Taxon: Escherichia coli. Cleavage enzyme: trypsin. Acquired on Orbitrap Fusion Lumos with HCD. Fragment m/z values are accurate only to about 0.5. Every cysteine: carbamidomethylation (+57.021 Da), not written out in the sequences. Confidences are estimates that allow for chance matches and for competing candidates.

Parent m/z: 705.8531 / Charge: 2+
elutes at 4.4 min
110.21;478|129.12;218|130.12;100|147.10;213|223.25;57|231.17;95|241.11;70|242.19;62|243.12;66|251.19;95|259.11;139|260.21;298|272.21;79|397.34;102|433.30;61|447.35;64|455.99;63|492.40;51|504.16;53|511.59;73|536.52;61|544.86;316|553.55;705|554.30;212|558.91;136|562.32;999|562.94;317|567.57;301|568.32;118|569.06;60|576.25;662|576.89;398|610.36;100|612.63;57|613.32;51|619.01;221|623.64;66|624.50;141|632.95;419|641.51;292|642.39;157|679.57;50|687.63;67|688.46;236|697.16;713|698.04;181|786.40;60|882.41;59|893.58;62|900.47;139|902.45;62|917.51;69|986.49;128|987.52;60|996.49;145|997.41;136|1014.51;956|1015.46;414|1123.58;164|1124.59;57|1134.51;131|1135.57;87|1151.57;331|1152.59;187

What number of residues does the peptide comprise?
It contains 11 residues.

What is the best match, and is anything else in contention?
1) EELERENNHLK | 99%

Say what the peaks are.
110.21,H immonium
129.12,y1-H2O
147.10,y1
231.17,a2
241.11,b2-H2O
243.12,y2-NH3
259.11,b2
260.21,y2
397.34,y3
455.99,y7++
576.25,b9++
576.89,y9++
632.95,b10++
641.51,y10++
697.16,prec-H2O++
786.40,b6
882.41,b7-H2O
893.58,y7-NH3
900.47,b7
986.49,a8
996.49,b8-H2O
1014.51,b8
1015.46,b8 13C
1134.51,b9-NH3
1151.57,b9
1152.59,y9

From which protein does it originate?
Cell division protein ZapB (zapB, P0AF38), residues 51 to 61.

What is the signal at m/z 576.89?
The peak at m/z 576.89 belongs to y9++, i.e. the last 9 residues (LERENNHLK), charge 2+.